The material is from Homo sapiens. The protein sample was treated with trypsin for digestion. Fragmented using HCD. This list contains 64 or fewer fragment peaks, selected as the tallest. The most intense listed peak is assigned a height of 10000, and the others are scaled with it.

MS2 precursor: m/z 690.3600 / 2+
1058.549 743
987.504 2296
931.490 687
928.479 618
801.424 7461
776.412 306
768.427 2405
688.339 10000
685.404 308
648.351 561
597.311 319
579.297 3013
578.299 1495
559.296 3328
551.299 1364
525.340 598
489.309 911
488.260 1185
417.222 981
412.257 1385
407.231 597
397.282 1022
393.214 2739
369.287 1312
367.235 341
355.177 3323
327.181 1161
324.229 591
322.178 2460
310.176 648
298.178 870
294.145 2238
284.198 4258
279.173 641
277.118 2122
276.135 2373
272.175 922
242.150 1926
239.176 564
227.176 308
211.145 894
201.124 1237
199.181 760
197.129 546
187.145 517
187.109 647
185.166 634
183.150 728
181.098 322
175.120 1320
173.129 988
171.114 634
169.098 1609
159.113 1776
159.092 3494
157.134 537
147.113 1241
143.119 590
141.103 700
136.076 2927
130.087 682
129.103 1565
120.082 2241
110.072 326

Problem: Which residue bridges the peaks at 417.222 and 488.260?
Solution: The match is alanine (A): gap 71.038, residue mass 71.037.

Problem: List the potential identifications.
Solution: [Gln->pyro-Glu]-QLPAWIEAANQR - confident, 99%

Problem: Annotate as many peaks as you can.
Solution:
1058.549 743 y9
987.504 2296 y8
931.490 687 ?
928.479 618 ?
801.424 7461 y7
776.412 306 ?
768.427 2405 ?
688.339 10000 y6
685.404 308 ?
648.351 561 ?
597.311 319 ?
579.297 3013 b5
578.299 1495 y10++
559.296 3328 y5
551.299 1364 a5
525.340 598 ?
489.309 911 ?
488.260 1185 y4
417.222 981 y3
412.257 1385 ?
407.231 597 ?
397.282 1022 ?
393.214 2739 b4
369.287 1312 ?
367.235 341 ?
355.177 3323 int PAW
327.181 1161 ?
324.229 591 ?
322.178 2460 b3
310.176 648 ?
298.178 870 ?
294.145 2238 ?
284.198 4258 ?
279.173 641 ?
277.118 2122 ?
276.135 2373 ?
272.175 922 ?
242.150 1926 ?
239.176 564 ?
227.176 308 ?
211.145 894 int LP
201.124 1237 ?
199.181 760 ?
197.129 546 a2
187.145 517 ?
187.109 647 ?
185.166 634 ?
183.150 728 int LP-CO
181.098 322 ?
175.120 1320 y1
173.129 988 ?
171.114 634 ?
169.098 1609 int PA
159.113 1776 ?
159.092 3494 imm(W)
157.134 537 ?
147.113 1241 ?
143.119 590 ?
141.103 700 int PA-CO
136.076 2927 ?
130.087 682 ?
129.103 1565 ?
120.082 2241 ?
110.072 326 ?

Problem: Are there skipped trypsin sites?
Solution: No, none.

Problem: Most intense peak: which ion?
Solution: m/z 688.339 corresponds to y6, i.e. the last 6 residues (EAANQR), charge 1+.